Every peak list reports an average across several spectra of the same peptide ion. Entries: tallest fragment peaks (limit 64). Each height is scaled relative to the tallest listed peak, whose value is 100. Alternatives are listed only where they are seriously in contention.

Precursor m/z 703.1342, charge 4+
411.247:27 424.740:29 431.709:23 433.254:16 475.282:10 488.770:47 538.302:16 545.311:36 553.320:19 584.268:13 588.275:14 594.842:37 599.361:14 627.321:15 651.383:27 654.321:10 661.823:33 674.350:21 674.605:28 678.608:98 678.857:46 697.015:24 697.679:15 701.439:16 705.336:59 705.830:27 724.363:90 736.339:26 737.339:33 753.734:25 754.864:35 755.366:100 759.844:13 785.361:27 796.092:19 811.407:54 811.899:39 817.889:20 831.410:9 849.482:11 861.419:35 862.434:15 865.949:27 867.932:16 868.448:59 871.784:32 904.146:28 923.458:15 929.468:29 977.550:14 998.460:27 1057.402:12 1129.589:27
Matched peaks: 724.363 is y6; 705.336 is y11++; 811.407 is y13++; 811.899 is y13++ M+1; 594.842 is b11++; 861.419 is y7; 754.864 is y12++; 661.823 is y10++; 871.784 is y22+++; 904.146 is y23+++; 651.383 is b12++; 411.247 is y3; 705.830 is y11++ M+1; 553.320 is b5; 867.932 is y14++; 538.302 is b10++; 862.434 is y7 M+1; 627.321 is y5; 923.458 is y15-NH3++; 588.275 is y9++
Candidate sequences:
* VPDIKPPSLQLLVSFWQHPSEHVR	firm, 99%
Mods: none
Formula: C131H201N35O34

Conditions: Sample: Zea mays. Fragmentation was carried out by CID.